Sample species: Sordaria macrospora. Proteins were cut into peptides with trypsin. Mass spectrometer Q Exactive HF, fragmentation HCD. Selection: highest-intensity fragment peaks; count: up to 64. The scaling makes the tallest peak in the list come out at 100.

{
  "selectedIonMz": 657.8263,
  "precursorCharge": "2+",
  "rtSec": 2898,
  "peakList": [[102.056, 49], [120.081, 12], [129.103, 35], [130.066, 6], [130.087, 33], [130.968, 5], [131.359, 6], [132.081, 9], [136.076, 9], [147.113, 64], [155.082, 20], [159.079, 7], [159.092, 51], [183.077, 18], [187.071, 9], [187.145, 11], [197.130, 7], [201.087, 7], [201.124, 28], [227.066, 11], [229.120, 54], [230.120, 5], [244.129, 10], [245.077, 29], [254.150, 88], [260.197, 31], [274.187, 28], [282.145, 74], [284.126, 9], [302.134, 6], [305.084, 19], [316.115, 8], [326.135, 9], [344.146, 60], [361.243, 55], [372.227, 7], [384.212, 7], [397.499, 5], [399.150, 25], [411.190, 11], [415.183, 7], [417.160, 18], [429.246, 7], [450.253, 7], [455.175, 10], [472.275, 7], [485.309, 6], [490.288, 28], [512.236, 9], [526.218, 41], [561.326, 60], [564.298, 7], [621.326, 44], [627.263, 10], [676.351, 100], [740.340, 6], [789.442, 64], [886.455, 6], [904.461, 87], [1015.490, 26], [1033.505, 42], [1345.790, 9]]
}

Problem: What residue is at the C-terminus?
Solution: Lysine, K.

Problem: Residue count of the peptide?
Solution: Its length is 12 residues.

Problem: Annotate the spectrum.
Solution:
  147.113 y1 +K
  260.197 y2 +I
  361.243 y3 +T
  490.288 y4 +E
  561.326 y5 +A
  676.351 y6 +D
  789.442 y7 +L
  904.461 y8 +D
  1033.505 y9 +E
  183.077 b2 +[Gln->pyro-Glu]-QA
  282.145 b3 +V
  411.190 b4 +E
  526.218 b5 +D
  129.103 y1-H2O
  130.087 y1-NH3
  472.275 y4-H2O
  886.455 y8-H2O
  1015.490 y9-H2O
  155.082 a2
  254.150 a3
  159.079 internal DA-CO
  187.071 internal DA
  201.087 internal AE
  201.124 internal VE-CO
  227.066 internal ED-H2O
  229.120 internal VE
  245.077 internal ED
  284.126 internal AET-H2O
  302.134 internal AET
  316.115 internal DAE
  326.135 internal VED-H2O
  344.146 internal VED
  415.183 internal AVED
  417.160 internal DAET
  102.056 imm(E)

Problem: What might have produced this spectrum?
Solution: [Gln->pyro-Glu]-QAVEDLDAETIK
Confidence in the match: 0.99

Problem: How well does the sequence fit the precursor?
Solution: From the calculated m/z, 657.8248, an error of +2.3 ppm follows.